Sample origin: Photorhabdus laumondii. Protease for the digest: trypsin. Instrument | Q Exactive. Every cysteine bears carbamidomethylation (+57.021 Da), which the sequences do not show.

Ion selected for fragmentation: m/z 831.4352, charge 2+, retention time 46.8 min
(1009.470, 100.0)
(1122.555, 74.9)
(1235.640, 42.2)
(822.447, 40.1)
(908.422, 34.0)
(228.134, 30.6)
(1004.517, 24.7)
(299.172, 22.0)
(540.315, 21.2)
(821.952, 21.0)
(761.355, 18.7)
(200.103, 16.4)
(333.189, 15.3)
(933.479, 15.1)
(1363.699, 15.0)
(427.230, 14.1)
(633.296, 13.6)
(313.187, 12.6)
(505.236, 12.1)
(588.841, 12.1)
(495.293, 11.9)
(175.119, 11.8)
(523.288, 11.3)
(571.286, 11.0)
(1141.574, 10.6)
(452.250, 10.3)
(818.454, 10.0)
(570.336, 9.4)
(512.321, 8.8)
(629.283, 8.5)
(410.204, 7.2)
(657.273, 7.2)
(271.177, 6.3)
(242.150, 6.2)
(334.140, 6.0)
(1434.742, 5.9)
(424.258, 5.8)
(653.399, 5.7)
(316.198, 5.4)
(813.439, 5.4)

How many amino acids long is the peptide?
The peptide has 16 residues.

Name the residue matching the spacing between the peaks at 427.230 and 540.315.
The observed gap, 113.085, agrees with the residue mass of leucine or isoleucine (L/I), 113.084.

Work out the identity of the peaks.
1009.470,y9
1122.555,y10
1235.640,y11
908.422,y8
228.134,b3
299.172,b4
540.315,b6
761.355,y7
200.103,internal-AQ
333.189,y3
1363.699,y12
427.230,b5
633.296,y6
313.187,internal-AQL
505.236,y5
175.119,y1
523.288,b6-NH3
512.321,a6
410.204,b5-NH3
271.177,a4
242.150,internal-QL
1434.742,y13
653.399,b7

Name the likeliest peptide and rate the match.
AGVAQLITFQQGDASR
Match probability: 99%
Likely interfering peptide: FGEWHADFTPLNAR, 2+, precursor 830.90. Ions: b3 334.140, y5 570.336, b5 657.273, y7 818.454, y8 933.479, y9 1004.517, y10 1141.574